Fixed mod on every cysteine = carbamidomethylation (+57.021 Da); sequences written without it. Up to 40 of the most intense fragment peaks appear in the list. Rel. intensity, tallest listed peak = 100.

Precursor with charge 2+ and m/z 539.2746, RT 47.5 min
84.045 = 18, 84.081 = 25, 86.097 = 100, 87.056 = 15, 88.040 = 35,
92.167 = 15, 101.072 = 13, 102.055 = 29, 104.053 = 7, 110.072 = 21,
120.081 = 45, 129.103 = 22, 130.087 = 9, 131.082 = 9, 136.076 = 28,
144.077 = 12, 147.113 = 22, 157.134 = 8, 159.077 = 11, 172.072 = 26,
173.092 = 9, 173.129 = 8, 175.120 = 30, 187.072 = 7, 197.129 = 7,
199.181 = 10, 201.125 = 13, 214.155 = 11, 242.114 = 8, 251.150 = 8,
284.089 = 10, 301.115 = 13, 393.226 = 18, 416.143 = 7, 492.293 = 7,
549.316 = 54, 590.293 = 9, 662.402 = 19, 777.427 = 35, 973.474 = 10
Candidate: NGEDLGVAFR 99%
Modified residues: none
Calculated mass: 1076.5251 Da
Mass error: +8.9 ppm
Share of listed intensity explained: 64%
From protein: Heterogeneous nuclear ribonucleoprotein U-like protein 2 (Hnrnpul2, Q00PI9)
Organism: Mus musculus
Precursor neutral mass: 1076.535 Da
Order taken from the database: N1-G2, A8-F9
Fragment annotation:
175.120: y(1)
393.226: y(3)
492.293: y(4)
549.316: y(5)
662.402: y(6)
777.427: y(7)
172.072: b(2)
301.115: b(3)
416.143: b(4)
284.089: b(3)-NH3
87.056: a(1)
144.077: a(2)
159.077: internal GE-CO
187.072: internal GE
84.045: E-H2O immonium
86.097: L/I immonium
88.040: D immonium
102.055: E immonium
120.081: F immonium

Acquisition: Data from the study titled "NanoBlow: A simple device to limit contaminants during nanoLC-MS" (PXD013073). This one is from Mus musculus. The sample: material: brain tryptic digest; dose: 100 ng peptide injected. Protein digestion was performed with trypsin. Spectra were recorded on Q Exactive using HCD fragmentation.